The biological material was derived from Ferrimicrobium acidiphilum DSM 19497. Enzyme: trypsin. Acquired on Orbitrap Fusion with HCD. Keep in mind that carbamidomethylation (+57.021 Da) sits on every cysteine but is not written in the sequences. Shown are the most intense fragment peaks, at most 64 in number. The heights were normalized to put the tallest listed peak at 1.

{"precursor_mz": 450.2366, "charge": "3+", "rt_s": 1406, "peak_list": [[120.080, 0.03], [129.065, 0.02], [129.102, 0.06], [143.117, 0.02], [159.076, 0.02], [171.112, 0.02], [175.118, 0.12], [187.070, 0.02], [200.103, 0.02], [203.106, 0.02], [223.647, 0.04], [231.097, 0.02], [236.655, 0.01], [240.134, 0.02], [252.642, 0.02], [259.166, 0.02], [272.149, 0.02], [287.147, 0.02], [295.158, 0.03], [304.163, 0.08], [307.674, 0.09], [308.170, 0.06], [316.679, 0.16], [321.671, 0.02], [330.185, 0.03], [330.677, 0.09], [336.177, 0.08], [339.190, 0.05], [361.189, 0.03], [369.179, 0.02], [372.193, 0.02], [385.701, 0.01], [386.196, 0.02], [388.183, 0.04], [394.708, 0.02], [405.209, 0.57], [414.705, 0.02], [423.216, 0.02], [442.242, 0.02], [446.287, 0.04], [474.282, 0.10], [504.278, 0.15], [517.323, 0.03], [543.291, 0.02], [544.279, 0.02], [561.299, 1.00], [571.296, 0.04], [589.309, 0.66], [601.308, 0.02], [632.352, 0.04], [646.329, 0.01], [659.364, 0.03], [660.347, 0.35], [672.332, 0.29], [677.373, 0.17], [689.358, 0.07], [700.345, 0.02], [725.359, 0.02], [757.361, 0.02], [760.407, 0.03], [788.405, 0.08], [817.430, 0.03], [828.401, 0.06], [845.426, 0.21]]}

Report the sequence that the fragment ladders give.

Converting the precursor at m/z 450.2366 (3+) to neutral mass gives 1347.688 Da.

y series | from C-terminus | start H2O + H+ (19.018):
y1 175.118: +156.100 = R
y2 304.163: +129.045 = E
y3 405.209: +101.046 = T
y4 504.278: +99.069 = V
y5 561.299: +57.021 = G
y6 689.358: +128.059 = Q
Mass difference, last y ion to MH+: 659.34 = an unassigned stretch

b-ion ladder, read starting at the N-terminus, from a single proton (1.007):
b? 474.282: +473.275 = an unassigned stretch
b? 589.309: +115.027 = D
b? 660.347: +71.038 = A
b? 788.405: +128.058 = Q
b? 845.426: +57.021 = G

The steps fix <gap 473.275>DAQGVTER, where a mass stands for residues that they leave open.

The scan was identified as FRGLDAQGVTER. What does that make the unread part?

473.275 = FRGL (calculated 473.275)
Its calculated mass is 1347.690 Da, and the precursor gives 1347.688.

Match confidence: 99%
Explained peaks:
175.118,y1
304.163,y2
405.209,y3
203.106,y3²⁺
504.278,y4
252.642,y4²⁺
561.299,y5
689.358,y6
474.282,b4
589.309,b5
295.158,b5²⁺
660.347,b6
330.677,b6²⁺
788.405,b7
394.708,b7²⁺
845.426,b8
423.216,b8²⁺
388.183,y3-NH3
543.291,y5-H2O
272.149,y5-H2O²⁺
672.332,y6-NH3
336.177,y6-H2O²⁺
287.147,b2-NH3
571.296,b5-H2O
321.671,b6-H2O²⁺
385.701,b7-H2O²⁺
386.196,b7-NH3²⁺
828.401,b8-NH3
414.705,b8-NH3²⁺
446.287,a4
632.352,a6
760.407,a7
817.430,a8
143.117,int(GL-CO)
159.076,int(DA-CO)
171.112,int(GL)
187.070,int(DA)
200.103,int(AQ)
231.097,int(TE)
442.242,int(RGLD)
120.080,imm(F)